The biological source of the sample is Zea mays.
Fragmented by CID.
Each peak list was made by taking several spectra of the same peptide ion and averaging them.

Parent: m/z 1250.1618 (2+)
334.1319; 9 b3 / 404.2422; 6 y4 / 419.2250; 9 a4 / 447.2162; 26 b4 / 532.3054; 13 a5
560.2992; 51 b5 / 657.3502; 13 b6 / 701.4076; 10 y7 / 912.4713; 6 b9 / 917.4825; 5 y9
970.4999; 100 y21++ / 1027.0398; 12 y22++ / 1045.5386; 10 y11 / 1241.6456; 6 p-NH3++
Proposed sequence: FDAILPPGTGAIMAVGASEPTVVGTK
Posterior probability: 0.90
Alternative assignments: none in contention
Modifications: none
Calculated monoisotopic mass: 2498.3091 Da
Share of listed intensity explained: 100%
Stretches of unproven order: F1-A3, P7-T9, G10-V15, G16-A17, S18-E19, P20-V22, V23-K26